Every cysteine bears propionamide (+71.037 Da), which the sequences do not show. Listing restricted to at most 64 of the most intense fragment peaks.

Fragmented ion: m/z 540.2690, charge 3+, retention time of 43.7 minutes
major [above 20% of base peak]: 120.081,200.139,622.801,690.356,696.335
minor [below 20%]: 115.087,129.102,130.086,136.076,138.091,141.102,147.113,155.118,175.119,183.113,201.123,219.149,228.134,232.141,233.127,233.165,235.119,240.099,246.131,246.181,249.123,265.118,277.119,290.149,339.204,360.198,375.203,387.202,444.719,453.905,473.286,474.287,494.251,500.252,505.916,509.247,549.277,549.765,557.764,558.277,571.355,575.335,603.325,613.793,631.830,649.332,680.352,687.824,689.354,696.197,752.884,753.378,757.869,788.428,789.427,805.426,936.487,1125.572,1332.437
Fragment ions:
y1 +R: 175.119
y2 +G: 232.141
y3 +Q: 360.198
y6^2+ +REQ: 387.202
y7^2+ +D: 444.719
y8^2+ +V: 494.251
y9^2+ +Q: 558.277
y10^2+ +E: 622.801
y11^2+ +F: 696.335
y12^2+ +L: 752.884
b2 +NL: 228.134
b3 +F: 375.203
y9-H2O^2+: 549.277
y9-NH3^2+: 549.765
y10-H2O^2+: 613.793
y11-NH3^2+: 687.824
b9-NH3^2+: 557.764
a2: 200.139
internal FE-CO: 249.123
internal FE: 277.119
Imm-F: 120.081
Sequences that fit:
* NLFEQVDREQQGR (secure, 99%)
Chemical formula: C67H107N23O24 | Mass error: -0.5 ppm | Intensity explained: 56% | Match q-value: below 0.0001 | Taxon: Bos taurus | Precursor neutral mass: 1617.785 Da | Residues whose order the peaks leave open: R8-Q10
Probably co-isolated: AAFVSELGQR (2+), giving b3 290.149, y4 473.286, y6 689.354, y7 788.428

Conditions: Derived from Bos taurus. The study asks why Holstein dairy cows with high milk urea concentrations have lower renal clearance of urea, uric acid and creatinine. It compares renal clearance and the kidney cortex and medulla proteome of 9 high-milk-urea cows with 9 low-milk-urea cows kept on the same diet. The sample: strain: German Holstein; material: kidney cortex and medulla; medium: total mixed ration, 15% crude protein. Proteolysis was carried out with trypsin. The mass spectrometer was Q Exactive HF.